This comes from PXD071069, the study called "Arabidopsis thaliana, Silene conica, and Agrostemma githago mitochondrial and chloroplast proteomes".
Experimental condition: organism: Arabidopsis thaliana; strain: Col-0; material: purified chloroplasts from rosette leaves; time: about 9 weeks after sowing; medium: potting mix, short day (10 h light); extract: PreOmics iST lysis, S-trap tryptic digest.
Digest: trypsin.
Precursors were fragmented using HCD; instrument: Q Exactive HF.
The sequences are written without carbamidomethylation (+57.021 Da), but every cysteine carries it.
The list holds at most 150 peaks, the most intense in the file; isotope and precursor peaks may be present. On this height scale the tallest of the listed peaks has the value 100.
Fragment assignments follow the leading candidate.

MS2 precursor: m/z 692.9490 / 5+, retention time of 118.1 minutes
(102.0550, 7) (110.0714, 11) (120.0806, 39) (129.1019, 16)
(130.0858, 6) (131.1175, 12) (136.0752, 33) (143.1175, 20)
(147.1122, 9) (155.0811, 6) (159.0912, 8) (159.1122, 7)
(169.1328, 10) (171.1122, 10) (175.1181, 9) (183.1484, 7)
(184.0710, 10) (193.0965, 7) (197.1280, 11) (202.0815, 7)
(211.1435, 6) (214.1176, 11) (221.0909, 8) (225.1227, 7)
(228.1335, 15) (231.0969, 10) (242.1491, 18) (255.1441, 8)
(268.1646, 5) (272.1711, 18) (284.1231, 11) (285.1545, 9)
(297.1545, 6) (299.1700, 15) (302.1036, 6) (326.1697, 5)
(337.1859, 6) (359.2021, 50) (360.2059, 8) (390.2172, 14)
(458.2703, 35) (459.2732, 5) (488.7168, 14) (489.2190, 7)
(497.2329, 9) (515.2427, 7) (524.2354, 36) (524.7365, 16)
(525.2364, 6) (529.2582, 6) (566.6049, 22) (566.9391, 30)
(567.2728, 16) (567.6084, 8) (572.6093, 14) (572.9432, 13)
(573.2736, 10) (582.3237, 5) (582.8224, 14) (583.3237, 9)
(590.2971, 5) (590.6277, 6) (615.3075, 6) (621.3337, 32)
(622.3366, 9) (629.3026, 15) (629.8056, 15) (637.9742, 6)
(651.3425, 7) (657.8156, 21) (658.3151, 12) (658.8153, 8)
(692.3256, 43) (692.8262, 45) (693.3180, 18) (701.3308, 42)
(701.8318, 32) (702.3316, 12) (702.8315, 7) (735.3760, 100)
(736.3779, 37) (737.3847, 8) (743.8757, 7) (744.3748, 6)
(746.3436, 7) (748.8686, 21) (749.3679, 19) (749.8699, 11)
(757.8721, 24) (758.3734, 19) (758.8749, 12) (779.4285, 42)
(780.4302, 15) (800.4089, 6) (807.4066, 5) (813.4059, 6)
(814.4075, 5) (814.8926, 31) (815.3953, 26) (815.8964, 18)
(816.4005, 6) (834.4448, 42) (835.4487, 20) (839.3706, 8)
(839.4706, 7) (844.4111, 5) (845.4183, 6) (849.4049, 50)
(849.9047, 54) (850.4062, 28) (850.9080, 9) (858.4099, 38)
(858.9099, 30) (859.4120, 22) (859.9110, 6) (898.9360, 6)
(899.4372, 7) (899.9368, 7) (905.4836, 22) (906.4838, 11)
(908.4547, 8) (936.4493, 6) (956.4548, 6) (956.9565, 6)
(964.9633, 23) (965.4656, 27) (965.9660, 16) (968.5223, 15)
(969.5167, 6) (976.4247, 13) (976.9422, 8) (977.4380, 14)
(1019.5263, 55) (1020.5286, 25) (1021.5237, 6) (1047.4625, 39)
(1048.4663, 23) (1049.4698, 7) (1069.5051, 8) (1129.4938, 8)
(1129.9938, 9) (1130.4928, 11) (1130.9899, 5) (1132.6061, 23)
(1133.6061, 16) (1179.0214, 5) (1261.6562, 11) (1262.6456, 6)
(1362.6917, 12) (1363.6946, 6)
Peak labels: 102.0550 (E immonium), 110.0714 (H immonium), 136.0752 (Y immonium), 143.1175 (internal LG-CO), 171.1122 (internal LG), 175.1181 (y1), 183.1484 (internal PL-CO), 184.0710 (internal NS-H2O), 202.0815 (internal NS), 211.1435 (internal PL), 214.1176 (internal VN), 228.1335 (internal LN), 231.0969 (internal TE), 255.1441 (y2-NH3), 268.1646 (internal PLG), 272.1711 (y2), 285.1545 (internal NAV), 299.1700 (internal INA), 359.2021 (y3), 360.2059 (y3 M+1), 458.2703 (y4), 459.2732 (y4 M+1), 488.7168 (b8 2+), 489.2190 (b8 2+ M+1), 524.2354 (b9 2+), 524.7365 (b9 2+ M+1), 525.2364 (b9 2+ M+2), 572.6093 (b16 3+), 572.9432 (b16 3+ M+1), 573.2736 (b16 3+ M+2), 582.3237 (internal PLGSLN), 621.3337 (y5), 622.3366 (y5 M+1), 629.3026 (b11 2+), 629.8056 (b11 2+ M+1), 657.8156 (b12 2+), 658.3151 (b12 2+ M+1), 658.8153 (b12 2+ M+2), 701.3308 (b13 2+), 701.8318 (b13 2+ M+1), 702.3316 (b13 2+ M+2), 702.8315 (b13 2+ M+3), 735.3760 (y6), 736.3779 (y6 M+1), 737.3847 (y6 M+2), 748.8686 (b14-H2O 2+), 749.3679 (b14-H2O 2+ M+1), 749.8699 (b14-H2O 2+ M+2), 757.8721 (b14 2+), 758.3734 (b14 2+ M+1), 758.8749 (b14 2+ M+2), 814.8926 (b15 2+), 815.3953 (b15 2+ M+1), 815.8964 (b15 2+ M+2), 816.4005 (b15 2+ M+3), 834.4448 (y7), 835.4487 (y7 M+1), 839.3706 (b7), 849.4049 (b16-H2O 2+), 849.9047 (b16-H2O 2+ M+1), 850.4062 (b16-H2O 2+ M+2), 850.9080 (b16-H2O 2+ M+3), 858.4099 (b16 2+), 858.9099 (b16 2+ M+1), 859.4120 (b16 2+ M+2), 859.9110 (b16 2+ M+3), 898.9360 (b17-H2O 2+), 899.4372 (b17-H2O 2+ M+1), 899.9368 (b17-H2O 2+ M+2), 905.4836 (y8), 906.4838 (y8 M+1), 908.4547 (y18-NH3 2+), 936.4493 (b18 2+), 956.4548 (b19-NH3 2+), 956.9565 (b19-NH3 2+ M+1), 964.9633 (b19 2+), 965.4656 (b19 2+ M+1), 965.9660 (b19 2+ M+2), 976.4247 (b8), 1019.5263 (y9), 1020.5286 (y9 M+1), 1021.5237 (y9 M+2), 1047.4625 (b9), 1048.4663 (b9 M+1), 1049.4698 (b9 M+2), 1132.6061 (y10), 1133.6061 (y10 M+1), 1261.6562 (y11), 1362.6917 (y12), 1363.6946 (y12 M+1)
Assignment: RSAEYMTHAPLGSLNSVGGVATEINAVNYVSPR, 99%
Theoretical neutral mass: 3459.7205 Da; Precursor mass error: -3.4 ppm; Bonds covered: 23 of 32; Stretches of unproven order: R1-T7, P10-L11, V17-G18, V20-A21